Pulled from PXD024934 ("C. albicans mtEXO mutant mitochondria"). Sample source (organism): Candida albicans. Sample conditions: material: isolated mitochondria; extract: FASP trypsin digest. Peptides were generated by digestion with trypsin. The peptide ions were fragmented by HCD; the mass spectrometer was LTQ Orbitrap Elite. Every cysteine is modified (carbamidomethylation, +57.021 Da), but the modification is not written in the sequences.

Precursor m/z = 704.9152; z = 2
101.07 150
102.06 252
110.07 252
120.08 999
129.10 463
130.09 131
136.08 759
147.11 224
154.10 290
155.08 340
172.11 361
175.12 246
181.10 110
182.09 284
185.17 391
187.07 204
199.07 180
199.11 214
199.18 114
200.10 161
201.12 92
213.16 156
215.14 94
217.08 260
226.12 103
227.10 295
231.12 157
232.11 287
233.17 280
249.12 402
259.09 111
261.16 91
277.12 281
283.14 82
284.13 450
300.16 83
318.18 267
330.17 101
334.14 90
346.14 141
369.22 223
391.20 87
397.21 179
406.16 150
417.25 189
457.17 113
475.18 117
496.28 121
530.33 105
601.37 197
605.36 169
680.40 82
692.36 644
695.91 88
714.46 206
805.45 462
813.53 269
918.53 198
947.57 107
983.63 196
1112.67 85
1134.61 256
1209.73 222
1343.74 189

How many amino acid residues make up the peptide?
Its length is 14 residues.

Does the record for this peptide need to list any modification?
No reportable modification.

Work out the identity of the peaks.
147.11 → y1 +K
261.16 → y2 +N
318.18 → y3 +G
417.25 → y4 +V
530.33 → y5 +L
601.37 → y6 +A
714.46 → y7 +I
813.53 → y8 +V
983.63 → y10 +GI
1112.67 → y11 +E
1209.73 → y12 +P
605.36 → y12^2
200.10 → b2 +QA
129.10 → y1-18
130.09 → y1-17
182.09 → b2-18
101.07 → a1
172.11 → a2
695.91 → prec-18^2
284.13 → int. PEG
300.16 → int. EGI
397.21 → int. PEGI
496.28 → int. PEGIV
102.06 → imm. E

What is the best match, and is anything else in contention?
{"QAPEGIVIALVGNK": "99%"}

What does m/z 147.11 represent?
The peak at m/z 147.11 belongs to y1, i.e. the last residue (K), charge 1+.

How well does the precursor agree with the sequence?
By calculation the m/z is 704.9116, which means an error of +5.2 ppm.

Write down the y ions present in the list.
y1, y2, y3, y4, y5, y6, y7, y8, y10, y11 and y12.